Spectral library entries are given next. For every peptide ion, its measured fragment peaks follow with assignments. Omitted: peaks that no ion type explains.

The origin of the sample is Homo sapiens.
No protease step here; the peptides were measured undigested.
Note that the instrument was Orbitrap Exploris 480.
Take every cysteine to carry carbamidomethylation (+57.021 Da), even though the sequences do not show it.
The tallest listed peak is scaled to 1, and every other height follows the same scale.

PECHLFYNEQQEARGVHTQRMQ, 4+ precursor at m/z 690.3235
110.071  0.21 = imm(H)
120.081  0.22 = imm(F)
136.076  0.30 = imm(Y)
227.104  0.17 = b2
319.141  0.10 = b5++
387.132  0.11 = b3
392.676  0.17 = b6++
524.190  0.19 = b4
531.233  0.12 = b8++
592.311  0.13 = y10++
595.752  0.15 = b9++
633.799  0.14 = y20++++
634.047  0.16 = y20++++ isotope
637.280  0.24 = b5
656.828  0.23 = y11++
658.969  0.13 = y16+++
663.328  0.25 = y5
685.825  0.29 = precursor-H2O++++
686.069  0.68 = precursor-NH3++++
686.316  1.00 = precursor-NH3++++ isotope
708.000  0.18 = y17+++
712.353  0.12 = y12-NH3++
720.861  0.47 = y12++
745.694  0.11 = y18+++
776.384  0.17 = y13-NH3++
784.348  0.24 = b6
784.892  0.42 = y13++
791.387  0.18 = y19+++
844.732  0.24 = y20+++
849.412  0.22 = y14++
887.738  0.11 = y21+++
906.436  0.35 = y15++
979.951  0.16 = b16++
987.964  0.29 = y16++
1061.489  0.24 = y17++
Match probability: 99%

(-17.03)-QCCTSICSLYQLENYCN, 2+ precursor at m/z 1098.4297
133.043  0.25 = imm(C(cam))
133.061  0.06 = y1
136.076  0.15 = imm(Y)
272.070  0.09 = b2
275.081  0.13 = y2-H2O
276.065  0.12 = y2-NH3
278.114  0.05 = int NY
292.130  0.05 = int YQ
293.092  1.00 = y2
324.102  0.18 = int YC
357.180  0.04 = int LEN
361.154  0.06 = int SIC
432.101  0.25 = b3
438.145  0.11 = y3-H2O
456.156  0.22 = y3
515.138  0.06 = b4-H2O
520.242  0.05 = int LENY
533.150  0.32 = b4
570.199  0.19 = y4
602.171  0.56 = b5-H2O
620.182  0.16 = b5
699.240  0.10 = y5
715.256  0.86 = b6-H2O
733.266  0.28 = b6
795.307  0.06 = y6-NH3
812.330  0.19 = y6
893.296  0.16 = b7
922.375  0.05 = y7-H2O
923.363  0.06 = y7-NH3
940.386  0.15 = y7
962.313  0.05 = b8-H2O
1075.400  0.23 = b9-H2O
1103.445  0.15 = y8
1256.479  0.09 = b10
1303.573  0.05 = y10
1446.577  0.05 = y11-NH3
1463.600  0.09 = y11
1497.625  0.12 = b12
1903.773  0.06 = b15
Match probability: 99%